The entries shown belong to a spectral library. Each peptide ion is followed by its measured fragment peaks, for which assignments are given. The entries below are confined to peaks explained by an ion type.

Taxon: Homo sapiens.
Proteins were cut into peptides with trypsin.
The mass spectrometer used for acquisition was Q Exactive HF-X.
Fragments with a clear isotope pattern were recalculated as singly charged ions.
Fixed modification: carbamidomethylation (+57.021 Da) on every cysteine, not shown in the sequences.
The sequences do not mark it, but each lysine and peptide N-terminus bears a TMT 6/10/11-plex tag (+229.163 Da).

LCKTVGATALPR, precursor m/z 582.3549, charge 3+
BEGIN PEAKS
112.087(62) <R-NH3 immonium>
158.093(87) <y(1)-NH3>
175.120(325) <y(1)>
230.171(999) <intact tag>
255.146(284) <y(2)-NH3>
272.172(152) <y(2)>
315.261(96) <a(1)>
343.255(103) <b(1)>
456.294(38) <y(4)>
503.286(32) <b(2)>
685.402(132) <y(7)>
784.468(73) <y(8)>
860.546(60) <b(3)>
885.519(63) <y(9)>
933.599(59) <a(4)>
961.593(115) <b(4)>
1032.667(72) <a(5)>
1060.662(98) <b(5)>
1117.684(134) <b(6)>
1160.726(73) <a(7)>
1188.722(211) <b(7)>
1261.774(80) <a(8)>
1271.759(102) <b(8)-H2O>
1289.769(276) <b(8)>
1332.814(58) <a(9)>
1342.797(40) <b(9)-H2O>
1360.807(156) <b(9)>
1402.807(125) <y(11)>
1745.056(483) <parent>
END PEAKS
Confidence: 99%

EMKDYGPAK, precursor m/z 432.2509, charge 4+
BEGIN PEAKS
104.053(15) <M immonium>
136.076(305) <Y immonium>
155.082(32) <GP internal>
230.171(301) <intact tag>
331.218(17) <a(1)>
358.266(16) <y(1)-H2O>
359.214(74) <b(1)>
376.277(355) <y(1)>
447.314(423) <y(2)>
490.254(21) <b(2)>
544.367(217) <y(3)>
601.388(30) <y(4)>
819.518(57) <a(3)>
829.503(13) <b(3)-H2O>
847.513(115) <b(3)>
962.540(999) <b(4)>
1097.609(73) <a(5)>
1125.604(135) <b(5)>
1154.630(44) <a(6)>
1182.625(227) <b(6)>
END PEAKS
Confidence: 99%

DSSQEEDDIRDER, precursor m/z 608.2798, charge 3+
BEGIN PEAKS
101.071(65) <Q immonium>
102.055(183) <E immonium>
112.087(139) <R-NH3 immonium>
157.109(27) <y(1)-H2O>
158.093(70) <y(1)-NH3>
175.119(519) <y(1)>
230.171(312) <intact tag>
287.136(49) <y(2)-NH3>
304.162(999) <y(2)>
385.220(238) <DIR internal>
419.190(63) <y(3)>
432.230(57) <b(2)>
501.252(52) <b(3)-H2O>
514.263(63) <IRDE internal>
558.262(25) <y(4)-NH3>
647.322(84) <b(4)>
671.349(53) <y(5)-NH3>
688.376(999) <y(5)>
776.363(112) <b(5)>
803.403(113) <y(6)>
1020.428(84) <b(7)>
1135.461(130) <b(8)>
END PEAKS
Confidence: 99%